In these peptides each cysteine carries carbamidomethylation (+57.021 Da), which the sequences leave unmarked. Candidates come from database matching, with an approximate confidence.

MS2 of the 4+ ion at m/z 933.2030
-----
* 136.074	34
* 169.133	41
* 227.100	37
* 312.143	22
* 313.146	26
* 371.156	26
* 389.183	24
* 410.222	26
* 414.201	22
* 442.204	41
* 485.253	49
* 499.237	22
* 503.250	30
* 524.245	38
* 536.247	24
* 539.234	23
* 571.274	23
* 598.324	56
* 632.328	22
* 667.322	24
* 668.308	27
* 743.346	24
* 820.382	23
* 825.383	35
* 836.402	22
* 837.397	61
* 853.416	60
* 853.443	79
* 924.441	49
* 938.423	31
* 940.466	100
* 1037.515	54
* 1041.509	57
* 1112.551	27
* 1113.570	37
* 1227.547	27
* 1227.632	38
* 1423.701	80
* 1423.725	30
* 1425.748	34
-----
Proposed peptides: {"EASTAVSTPEAPEPPSQEQWAIPVDATSPVGDFYR": "tentative, 60%"}
Observed mass: 3728.783 Da
Fragment matches: 485.253: y3, 853.416: y7, 940.466: y8, 1041.509: y9, 1112.551: y10, 1227.547: y11, 1423.701: y13, 836.402: y7-NH3, 371.156: b4-H2O, 442.204: b5-H2O, 571.274: internal-PVDATS, 136.074: immonium Y

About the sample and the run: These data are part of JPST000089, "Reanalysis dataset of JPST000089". The sample was prepared from Homo sapiens. Experimental condition: strain: TIG-120; material: dermal fibroblast cells. The peptides result from digestion with trypsin. The experiment used TripleTOF 5600 as its mass spectrometer.